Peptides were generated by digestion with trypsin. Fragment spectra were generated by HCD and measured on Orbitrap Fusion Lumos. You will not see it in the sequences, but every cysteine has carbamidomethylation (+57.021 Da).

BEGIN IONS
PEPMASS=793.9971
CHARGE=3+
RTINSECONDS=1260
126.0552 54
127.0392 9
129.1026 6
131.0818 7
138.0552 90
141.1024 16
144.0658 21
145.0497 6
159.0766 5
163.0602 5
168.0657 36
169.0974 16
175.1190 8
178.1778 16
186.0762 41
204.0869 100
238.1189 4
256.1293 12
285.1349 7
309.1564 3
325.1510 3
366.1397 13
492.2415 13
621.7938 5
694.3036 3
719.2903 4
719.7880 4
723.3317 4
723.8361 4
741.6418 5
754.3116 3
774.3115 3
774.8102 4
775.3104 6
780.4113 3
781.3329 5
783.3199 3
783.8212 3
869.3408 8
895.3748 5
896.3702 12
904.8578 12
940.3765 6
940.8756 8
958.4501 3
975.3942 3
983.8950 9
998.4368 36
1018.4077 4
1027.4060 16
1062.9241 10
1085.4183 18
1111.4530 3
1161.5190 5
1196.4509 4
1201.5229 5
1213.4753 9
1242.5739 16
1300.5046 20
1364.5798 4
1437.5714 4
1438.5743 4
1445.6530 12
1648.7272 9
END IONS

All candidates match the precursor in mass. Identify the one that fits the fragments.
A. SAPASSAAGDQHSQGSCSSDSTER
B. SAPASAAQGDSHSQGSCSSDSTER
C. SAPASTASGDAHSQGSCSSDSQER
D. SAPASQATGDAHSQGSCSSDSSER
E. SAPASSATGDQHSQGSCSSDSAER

Final answer: A, SAPASSAAGDQHSQGSCSSDSTER. The b and y ions that match come to 19 for A, 15 for B, 7 for C, 7 for D and 9 for E.

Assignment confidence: firm, 99%
Ion assignments: 131.0818: a2, 159.0766: b2, 175.1190: y1, 238.1189: b3-H2O, 256.1293: b3, 309.1564: b4-H2O, 492.2415: y4, 694.3036: y6, 719.2903: y13++, 719.7880: y13++ 13C, 774.3115: y14-H2O++, 774.8102: y14-NH3++, 775.3104: y14-NH3++ 13C, 781.3329: y7, 783.3199: y14++, 783.8212: y14++ 13C, 869.3408: y16++, 904.8578: y17++, 940.3765: y18++, 940.8756: y18++ 13C, 983.8950: y19++, 1018.4077: y20-H2O++, 1027.4060: y20++, 1062.9241: y21++, 1085.4183: y10, 1111.4530: y22++, 1196.4509: y11-NH3, 1213.4753: y11, 1300.5046: y12, 1437.5714: y13, 1438.5743: y13 13C